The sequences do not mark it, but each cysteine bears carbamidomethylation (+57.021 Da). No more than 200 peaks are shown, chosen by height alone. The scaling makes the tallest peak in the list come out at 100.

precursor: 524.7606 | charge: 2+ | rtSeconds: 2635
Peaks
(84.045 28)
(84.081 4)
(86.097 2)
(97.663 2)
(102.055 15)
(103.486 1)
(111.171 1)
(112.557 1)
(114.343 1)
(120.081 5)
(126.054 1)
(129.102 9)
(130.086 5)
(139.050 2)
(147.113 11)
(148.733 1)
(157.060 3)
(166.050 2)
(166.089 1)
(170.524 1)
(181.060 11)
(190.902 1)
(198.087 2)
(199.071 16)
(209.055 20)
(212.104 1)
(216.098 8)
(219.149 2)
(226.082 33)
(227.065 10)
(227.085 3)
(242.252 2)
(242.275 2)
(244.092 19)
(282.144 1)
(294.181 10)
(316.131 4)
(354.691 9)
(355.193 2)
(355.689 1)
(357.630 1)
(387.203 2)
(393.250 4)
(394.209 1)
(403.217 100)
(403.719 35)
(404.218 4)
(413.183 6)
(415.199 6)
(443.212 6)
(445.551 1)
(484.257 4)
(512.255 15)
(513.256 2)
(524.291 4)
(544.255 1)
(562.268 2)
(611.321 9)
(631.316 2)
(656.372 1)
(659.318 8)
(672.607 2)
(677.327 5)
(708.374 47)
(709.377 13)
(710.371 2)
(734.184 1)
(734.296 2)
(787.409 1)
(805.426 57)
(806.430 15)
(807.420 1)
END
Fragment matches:
147.113: y1 +K
294.181: y2 +F
393.250: y3 +V
611.321: y5 +SM
708.374: y6 +P
354.691: y6++
805.426: y7 +P
403.217: y7++
244.092: b2 +EN
129.102: y1-H2O
130.086: y1-NH3
787.409: y7-H2O
394.209: y7-H2O++
226.082: b2-H2O
227.065: b2-NH3
102.055: a1
216.098: a2
212.104: int(NP)
282.144: int(PPS)
316.131: int(PSM)
413.183: int(PPSM)
415.199: int(PSMV)
512.255: int(PPSMV)
562.268: int(PSMVF)
659.318: int(PPSMVF)
84.045: immonium E-H2O
84.081: immonium K-NH3
120.081: immonium F
227.085: b2-H2O isotope
355.193: y6++ isotope
403.719: y7++ isotope
404.218: y7++ 2nd isotope
513.256: int(PPSMV) isotope
709.377: y6 isotope
806.430: y7 isotope
Interpretation: ENPPSMVFK
Posterior probability: 99%
Modifications: none
Precursor error: +0.7 ppm
Explained intensity: 82%
From protein: Transgelin (TAGLN, Q01995)
Residues: 81-89
Neutral mass: 1047.507 Da

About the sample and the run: Source species: Homo sapiens. Sample conditions: strain: HCA2-hTert; material: primary fibroblasts; genotype: ATG5 knockout; treatment: heavy SILAC labeling (13C6 Arg, 13C6 Lys); time: 4 days of labeling; medium: SILAC MEM with 15% dialyzed FBS; setting: confluent quiescent culture; fraction: 8. The method of fragmentation was HCD.